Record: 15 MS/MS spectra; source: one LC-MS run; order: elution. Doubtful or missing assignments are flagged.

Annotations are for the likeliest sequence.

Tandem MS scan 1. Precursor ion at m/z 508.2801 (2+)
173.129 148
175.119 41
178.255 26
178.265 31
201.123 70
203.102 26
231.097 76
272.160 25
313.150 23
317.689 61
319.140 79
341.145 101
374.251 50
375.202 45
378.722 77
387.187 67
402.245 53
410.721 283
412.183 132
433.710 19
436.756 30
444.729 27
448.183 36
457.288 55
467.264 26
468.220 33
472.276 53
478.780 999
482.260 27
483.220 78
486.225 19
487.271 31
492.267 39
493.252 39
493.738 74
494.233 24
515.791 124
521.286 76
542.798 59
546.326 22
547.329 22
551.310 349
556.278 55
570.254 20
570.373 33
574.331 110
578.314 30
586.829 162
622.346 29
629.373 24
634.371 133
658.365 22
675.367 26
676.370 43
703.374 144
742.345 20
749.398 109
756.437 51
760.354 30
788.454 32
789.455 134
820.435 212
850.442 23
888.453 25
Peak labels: 175.12 [y1 +R], 574.33 [y5], 703.37 [y6 +E]
Ranking: {"ALQEGTLQR": "toss-up"}

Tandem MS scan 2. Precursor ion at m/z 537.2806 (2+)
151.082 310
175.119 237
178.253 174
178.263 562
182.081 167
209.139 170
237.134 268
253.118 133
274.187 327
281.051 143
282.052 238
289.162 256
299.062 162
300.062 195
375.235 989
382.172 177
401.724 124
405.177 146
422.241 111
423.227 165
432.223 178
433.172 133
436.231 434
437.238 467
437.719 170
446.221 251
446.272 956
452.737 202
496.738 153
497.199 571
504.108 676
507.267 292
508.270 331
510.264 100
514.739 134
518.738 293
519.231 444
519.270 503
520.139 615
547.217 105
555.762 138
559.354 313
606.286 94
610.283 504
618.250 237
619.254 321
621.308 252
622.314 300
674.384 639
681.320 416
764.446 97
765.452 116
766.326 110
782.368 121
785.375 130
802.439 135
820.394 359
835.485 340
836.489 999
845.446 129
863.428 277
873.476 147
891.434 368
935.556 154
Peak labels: no ion series assigned
Ranking: no peptide assigned

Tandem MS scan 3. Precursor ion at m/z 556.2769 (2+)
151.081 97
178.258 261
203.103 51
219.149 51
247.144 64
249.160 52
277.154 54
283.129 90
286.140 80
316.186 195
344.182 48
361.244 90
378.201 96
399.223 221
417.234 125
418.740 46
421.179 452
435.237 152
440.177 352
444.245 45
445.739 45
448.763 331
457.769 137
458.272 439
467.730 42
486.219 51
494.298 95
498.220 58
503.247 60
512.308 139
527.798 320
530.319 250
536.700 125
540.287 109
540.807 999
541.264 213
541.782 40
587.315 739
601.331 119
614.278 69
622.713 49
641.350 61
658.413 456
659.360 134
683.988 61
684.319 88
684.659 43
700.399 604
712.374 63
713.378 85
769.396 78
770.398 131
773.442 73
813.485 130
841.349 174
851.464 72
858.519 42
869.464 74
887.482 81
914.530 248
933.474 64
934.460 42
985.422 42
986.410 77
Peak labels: no ion series assigned
Ranking: unknown

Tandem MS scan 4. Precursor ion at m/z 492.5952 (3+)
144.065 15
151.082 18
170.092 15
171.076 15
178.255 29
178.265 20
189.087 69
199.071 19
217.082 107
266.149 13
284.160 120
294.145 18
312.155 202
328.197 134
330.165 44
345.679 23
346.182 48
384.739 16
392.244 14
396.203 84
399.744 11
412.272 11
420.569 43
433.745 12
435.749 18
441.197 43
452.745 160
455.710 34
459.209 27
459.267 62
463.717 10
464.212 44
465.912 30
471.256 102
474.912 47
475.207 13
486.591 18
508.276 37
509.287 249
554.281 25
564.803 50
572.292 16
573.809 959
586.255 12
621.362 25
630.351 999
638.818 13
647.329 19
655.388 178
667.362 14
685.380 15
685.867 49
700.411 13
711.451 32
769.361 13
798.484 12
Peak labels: 345.68 [y6^2+], 396.20 [y7^2+ +T], 452.75 [y8^2+ +I], 509.29 [y9^2+ +I], 573.81 [y10^2+ +E], 630.35 [y11^2+ +I], 420.57 [y11^3+], 217.08 [b2 +DT], 330.17 [b3 +I], 459.21 [b4 +E], 572.29 [b5 +I], 685.38 [b6 +I], 564.80 [y10-H2O^2+], 199.07 [b2-H2O], 312.16 [b3-H2O], 441.20 [b4-H2O], 554.28 [b5-H2O], 667.36 [b6-H2O], 189.09 [a2], 486.59 [precursor-H2O^3+]
Ranking: {"DTIEIITDRQSGK": "near certain"}
Mods: none | Calculated mass: 1474.7627 Da | Error: +0.7 ppm

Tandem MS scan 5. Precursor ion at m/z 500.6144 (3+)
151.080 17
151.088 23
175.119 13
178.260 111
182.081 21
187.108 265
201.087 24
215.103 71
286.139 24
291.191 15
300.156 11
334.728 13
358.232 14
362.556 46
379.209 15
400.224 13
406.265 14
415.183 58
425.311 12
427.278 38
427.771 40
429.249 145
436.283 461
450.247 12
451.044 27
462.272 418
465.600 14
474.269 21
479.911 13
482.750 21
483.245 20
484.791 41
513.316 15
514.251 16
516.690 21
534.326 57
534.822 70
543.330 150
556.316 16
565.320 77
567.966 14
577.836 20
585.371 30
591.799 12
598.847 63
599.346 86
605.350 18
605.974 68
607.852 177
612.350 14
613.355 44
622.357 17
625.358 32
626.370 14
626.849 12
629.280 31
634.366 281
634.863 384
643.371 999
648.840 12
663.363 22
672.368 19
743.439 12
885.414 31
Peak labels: 175.12 [y1 +R], 436.28 [y7^2+], 543.33 [y9^2+ +VD], 607.85 [y10^2+ +E], 643.37 [y11^2+ +A], 429.25 [y11^3+], 462.27 [y12^3+ +V], 215.10 [b2 +DV], 286.14 [b3 +A], 415.18 [b4 +E], 514.25 [b5 +V], 629.28 [b6 +D], 663.36 [b12^2+], 427.28 [y7-H2O^2+], 427.77 [y7-NH3^2+], 484.79 [y8-H2O^2+], 534.33 [y9-H2O^2+], 534.82 [y9-NH3^2+], 598.85 [y10-H2O^2+], 634.37 [y11-H2O^2+], 634.86 [y11-NH3^2+], 187.11 [a2], 201.09 [internal AE], 300.16 [internal VAE], 599.35 [y10-H2O^2+ 13C]
Ranking: {"DVAEVDTVRRALR": "very likely"}
Mods: none | Calculated mass: 1498.8216 Da | Error: -0.1 ppm

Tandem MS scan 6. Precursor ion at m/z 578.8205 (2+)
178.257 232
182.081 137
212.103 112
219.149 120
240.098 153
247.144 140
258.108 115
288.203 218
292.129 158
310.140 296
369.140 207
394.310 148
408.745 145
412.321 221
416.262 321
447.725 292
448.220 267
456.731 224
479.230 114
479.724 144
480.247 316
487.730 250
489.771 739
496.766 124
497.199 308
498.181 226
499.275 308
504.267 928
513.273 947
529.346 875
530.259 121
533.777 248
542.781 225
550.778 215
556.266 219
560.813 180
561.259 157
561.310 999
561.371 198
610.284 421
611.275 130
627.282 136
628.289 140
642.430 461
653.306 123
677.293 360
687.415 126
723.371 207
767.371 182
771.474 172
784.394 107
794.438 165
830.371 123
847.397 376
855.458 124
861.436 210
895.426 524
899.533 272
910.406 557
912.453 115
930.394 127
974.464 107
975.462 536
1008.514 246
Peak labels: 529.35 [y4], 642.43 [y5 +L], 771.47 [y6 +E], 899.53 [y7 +Q], 258.11 [b2 +QE], 628.29 [b5 +QEL], 784.39 [b6 +R], 912.45 [b7 +Q], 456.73 [b7^2+], 513.27 [b8^2+ +L], 240.10 [b2-H2O], 369.14 [b3-NH3], 497.20 [b4-H2O], 498.18 [b4-NH3], 610.28 [b5-H2O], 767.37 [b6-NH3], 895.43 [b7-NH3], 447.73 [b7-H2O^2+], 448.22 [b7-NH3^2+], 1008.51 [b8-NH3], 504.27 [b8-H2O^2+]
Ranking: {"QEQELRQLL": "very likely"}
Mods: none | Calculated mass: 1155.6248 Da | Error: +1.4 ppm

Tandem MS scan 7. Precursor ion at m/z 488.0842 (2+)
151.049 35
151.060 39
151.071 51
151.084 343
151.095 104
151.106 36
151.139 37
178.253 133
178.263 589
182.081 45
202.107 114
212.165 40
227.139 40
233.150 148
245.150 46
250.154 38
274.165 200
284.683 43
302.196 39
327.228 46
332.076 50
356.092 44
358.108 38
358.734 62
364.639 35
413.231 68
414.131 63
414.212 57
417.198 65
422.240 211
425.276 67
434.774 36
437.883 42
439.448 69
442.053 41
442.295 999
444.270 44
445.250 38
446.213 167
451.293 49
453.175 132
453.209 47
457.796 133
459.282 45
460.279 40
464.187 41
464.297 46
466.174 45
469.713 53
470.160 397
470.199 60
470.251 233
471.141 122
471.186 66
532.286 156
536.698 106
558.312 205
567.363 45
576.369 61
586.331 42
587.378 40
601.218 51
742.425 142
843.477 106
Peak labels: no ion series assigned
Ranking: unassigned

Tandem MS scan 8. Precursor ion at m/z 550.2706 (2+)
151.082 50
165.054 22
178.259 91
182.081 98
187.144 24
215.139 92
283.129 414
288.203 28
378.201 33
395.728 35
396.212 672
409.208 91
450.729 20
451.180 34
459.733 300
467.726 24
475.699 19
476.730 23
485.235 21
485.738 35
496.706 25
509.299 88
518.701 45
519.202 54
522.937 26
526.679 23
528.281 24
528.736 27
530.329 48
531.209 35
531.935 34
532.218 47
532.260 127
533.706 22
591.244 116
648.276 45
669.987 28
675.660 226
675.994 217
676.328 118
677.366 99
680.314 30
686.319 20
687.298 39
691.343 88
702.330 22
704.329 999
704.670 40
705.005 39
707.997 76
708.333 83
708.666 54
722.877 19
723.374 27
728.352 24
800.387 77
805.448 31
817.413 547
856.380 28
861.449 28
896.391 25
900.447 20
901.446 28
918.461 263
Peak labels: no ion series assigned
Ranking: no confident match
Some peaks fit a peptide that may have been co-isolated: M[+15.9949]ESNLIITY (2+, m/z 550.27): 182.08 [y1], 283.13 [y2], 396.21 [y3], 509.30 [y4], 591.24 [b5], 704.33 [b6], 817.41 [b7], 918.46 [b8]

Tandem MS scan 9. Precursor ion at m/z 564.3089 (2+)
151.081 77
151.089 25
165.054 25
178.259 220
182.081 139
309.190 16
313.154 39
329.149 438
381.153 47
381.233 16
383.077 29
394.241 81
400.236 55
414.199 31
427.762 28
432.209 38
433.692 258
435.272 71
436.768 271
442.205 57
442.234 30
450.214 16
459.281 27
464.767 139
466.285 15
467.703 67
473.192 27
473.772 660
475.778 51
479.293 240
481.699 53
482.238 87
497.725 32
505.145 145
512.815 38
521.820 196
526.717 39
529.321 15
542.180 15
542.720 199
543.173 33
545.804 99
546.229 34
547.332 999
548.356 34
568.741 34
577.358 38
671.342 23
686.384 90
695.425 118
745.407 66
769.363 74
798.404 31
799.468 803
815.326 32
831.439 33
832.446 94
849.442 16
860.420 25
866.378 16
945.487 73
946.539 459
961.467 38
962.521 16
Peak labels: no ion series assigned
Ranking: no reliable match

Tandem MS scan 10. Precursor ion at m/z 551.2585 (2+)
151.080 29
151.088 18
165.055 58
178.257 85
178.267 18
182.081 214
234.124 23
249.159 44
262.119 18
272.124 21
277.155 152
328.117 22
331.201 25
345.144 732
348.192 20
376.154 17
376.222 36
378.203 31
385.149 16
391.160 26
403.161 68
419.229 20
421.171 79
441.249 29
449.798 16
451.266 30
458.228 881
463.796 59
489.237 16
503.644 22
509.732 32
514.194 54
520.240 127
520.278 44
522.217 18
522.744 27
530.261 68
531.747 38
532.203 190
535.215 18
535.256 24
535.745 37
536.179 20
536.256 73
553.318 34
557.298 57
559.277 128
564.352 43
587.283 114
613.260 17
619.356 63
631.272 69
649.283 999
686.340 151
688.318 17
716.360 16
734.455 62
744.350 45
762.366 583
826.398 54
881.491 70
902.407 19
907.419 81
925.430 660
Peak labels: no ion series assigned
Ranking: unassigned

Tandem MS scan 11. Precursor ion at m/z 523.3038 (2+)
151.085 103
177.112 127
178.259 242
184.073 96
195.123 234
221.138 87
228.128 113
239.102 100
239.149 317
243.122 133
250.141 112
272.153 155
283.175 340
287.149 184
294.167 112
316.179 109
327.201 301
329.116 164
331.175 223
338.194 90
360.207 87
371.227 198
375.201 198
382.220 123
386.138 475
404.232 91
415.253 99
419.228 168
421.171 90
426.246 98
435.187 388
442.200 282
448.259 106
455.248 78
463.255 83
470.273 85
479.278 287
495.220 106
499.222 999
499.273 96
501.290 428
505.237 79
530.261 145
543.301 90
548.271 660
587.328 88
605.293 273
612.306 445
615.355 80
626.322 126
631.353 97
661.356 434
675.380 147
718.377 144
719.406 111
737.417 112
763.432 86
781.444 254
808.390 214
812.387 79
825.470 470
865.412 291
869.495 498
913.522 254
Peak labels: no ion series assigned
Ranking: unassigned
Some peaks fit a peptide that may have been co-isolated: SFAEIIM[+15.9949]GY (2+, m/z 523.75): 239.10 [y2], 386.14 [y3], 435.19 [b4], 499.22 [y4], 548.27 [b5], 612.31 [y5], 661.36 [b6], 808.39 [b7], 812.39 [y7], 865.41 [b8]

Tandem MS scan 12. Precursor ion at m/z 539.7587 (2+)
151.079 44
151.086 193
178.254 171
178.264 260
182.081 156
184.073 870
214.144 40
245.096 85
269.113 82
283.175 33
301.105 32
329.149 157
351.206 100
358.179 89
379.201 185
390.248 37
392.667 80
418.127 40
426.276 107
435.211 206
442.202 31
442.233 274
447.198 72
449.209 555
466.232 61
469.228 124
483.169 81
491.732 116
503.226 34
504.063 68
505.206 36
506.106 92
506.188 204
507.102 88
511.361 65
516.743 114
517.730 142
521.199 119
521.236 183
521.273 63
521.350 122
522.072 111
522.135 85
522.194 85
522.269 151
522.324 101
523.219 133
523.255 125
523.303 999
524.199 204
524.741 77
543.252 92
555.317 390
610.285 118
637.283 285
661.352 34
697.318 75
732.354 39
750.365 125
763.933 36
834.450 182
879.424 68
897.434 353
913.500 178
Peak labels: 182.08 [y1 +Y], 329.15 [y2 +F], 442.23 [y3 +L], 555.32 [y4 +I], 524.20 [b5], 637.28 [b6 +I], 750.37 [b7 +L], 897.43 [b8 +F], 506.19 [b5-H2O], 732.35 [b7-H2O], 879.42 [b8-H2O]
Ranking: {"SESGYILFY": "very likely"}
Mods: none | Calculated mass: 1077.5019 Da | Error: +0.9 ppm

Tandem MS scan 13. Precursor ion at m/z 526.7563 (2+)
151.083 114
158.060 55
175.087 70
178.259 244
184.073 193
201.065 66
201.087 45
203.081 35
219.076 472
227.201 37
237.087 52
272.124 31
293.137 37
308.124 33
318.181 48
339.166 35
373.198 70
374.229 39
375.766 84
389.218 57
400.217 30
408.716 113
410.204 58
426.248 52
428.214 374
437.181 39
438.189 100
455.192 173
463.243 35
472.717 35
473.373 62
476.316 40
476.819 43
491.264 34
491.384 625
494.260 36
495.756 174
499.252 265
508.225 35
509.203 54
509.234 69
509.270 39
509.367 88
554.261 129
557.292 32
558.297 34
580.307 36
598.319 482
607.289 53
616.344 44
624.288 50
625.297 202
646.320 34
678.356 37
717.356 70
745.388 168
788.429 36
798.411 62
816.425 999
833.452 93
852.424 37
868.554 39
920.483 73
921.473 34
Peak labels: no ion series assigned
Ranking: unidentified

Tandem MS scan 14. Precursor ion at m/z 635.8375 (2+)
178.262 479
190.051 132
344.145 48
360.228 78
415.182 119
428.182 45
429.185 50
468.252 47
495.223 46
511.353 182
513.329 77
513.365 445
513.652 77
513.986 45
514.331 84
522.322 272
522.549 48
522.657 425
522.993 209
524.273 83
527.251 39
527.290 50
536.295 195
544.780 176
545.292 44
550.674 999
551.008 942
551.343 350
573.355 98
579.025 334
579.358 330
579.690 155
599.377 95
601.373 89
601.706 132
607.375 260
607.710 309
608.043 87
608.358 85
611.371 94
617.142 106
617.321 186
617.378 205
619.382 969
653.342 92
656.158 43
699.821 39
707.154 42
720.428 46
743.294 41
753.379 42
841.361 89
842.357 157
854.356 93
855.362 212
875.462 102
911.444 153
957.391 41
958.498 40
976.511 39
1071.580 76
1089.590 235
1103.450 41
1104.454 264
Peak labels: 524.27 [y5], 753.38 [y8 +GAT], 911.44 [y10 +GT], 360.23 [b3 +VFI], 875.46 [b10], 976.51 [b11 +T], 1089.59 [b12 +L], 958.50 [b11-H2O], 1071.58 [b12-H2O]
Ranking: {"VFIGTGATGATLY": "very likely"}
Mods: none | Calculated mass: 1269.6605 Da | Error: -0.0 ppm

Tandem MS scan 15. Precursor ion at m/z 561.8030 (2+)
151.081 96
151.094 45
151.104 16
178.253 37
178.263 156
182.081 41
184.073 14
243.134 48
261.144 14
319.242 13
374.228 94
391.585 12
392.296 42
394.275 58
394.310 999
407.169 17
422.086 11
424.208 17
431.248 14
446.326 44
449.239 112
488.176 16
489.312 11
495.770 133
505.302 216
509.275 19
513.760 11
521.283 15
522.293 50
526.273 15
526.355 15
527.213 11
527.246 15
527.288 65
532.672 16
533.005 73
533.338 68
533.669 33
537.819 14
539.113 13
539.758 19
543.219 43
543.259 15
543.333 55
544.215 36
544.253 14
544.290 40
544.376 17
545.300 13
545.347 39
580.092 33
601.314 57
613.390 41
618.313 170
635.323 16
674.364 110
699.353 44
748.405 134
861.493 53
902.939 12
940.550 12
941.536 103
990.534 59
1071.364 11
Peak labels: no ion series assigned
Ranking: not identified

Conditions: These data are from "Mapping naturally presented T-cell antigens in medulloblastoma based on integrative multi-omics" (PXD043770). Sample origin: Homo sapiens. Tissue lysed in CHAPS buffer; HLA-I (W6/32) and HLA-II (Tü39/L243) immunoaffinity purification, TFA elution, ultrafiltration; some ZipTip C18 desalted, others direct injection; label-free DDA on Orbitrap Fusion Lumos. Experimental condition: material: brain tumor tissue; clinical group: medulloblastoma; extract: HLA class I immunoprecipitation (W6/32). Undigested sample; no protease applied. Instrument and fragmentation method: Orbitrap Fusion Lumos, CID.